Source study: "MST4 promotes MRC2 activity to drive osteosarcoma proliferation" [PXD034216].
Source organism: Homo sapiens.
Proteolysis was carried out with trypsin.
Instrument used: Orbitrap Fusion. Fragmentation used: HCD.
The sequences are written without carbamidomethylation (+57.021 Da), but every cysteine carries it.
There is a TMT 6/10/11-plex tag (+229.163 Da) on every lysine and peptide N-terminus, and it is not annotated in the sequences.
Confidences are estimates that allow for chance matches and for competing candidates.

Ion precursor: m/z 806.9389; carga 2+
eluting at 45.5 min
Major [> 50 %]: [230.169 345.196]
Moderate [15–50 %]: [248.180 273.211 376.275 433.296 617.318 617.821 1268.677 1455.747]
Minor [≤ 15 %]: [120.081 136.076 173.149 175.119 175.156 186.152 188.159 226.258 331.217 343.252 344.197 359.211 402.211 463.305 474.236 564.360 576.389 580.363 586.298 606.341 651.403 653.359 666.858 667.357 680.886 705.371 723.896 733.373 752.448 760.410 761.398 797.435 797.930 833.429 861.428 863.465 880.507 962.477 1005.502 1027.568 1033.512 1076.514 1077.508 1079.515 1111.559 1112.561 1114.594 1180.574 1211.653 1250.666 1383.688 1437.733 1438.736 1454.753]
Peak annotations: 376.28 y1 | 433.30 y2 | 580.36 y3 | 651.40 y4 | 752.45 y5 | 880.51 y6 | 1027.57 y7 | 1114.59 y8 | 1211.65 y9 | 606.34 y9(2+) | 1268.68 y10 | 345.20 b1 | 402.21 b2 | 586.30 b4 | 733.37 b5 | 861.43 b6 | 962.48 b7 | 1033.51 b8 | 1180.57 b9 | 1250.67 y10-H2O | 705.37 a5 | 833.43 a6 | 797.93 precursor-H2O(2+) | 120.08 Imm-F | 230.17 tag ion
Leading candidate: N(+0.98)GPSFQTAFGK
Match confidence: firm, 99%
Modified residues: deamidation on N1 | Monoisotopic mass: 1611.8663 Da | Precursor mass error: -1.9 ppm | Share of listed intensity explained: 56% | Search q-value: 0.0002 | Residues whose order the peaks leave open: none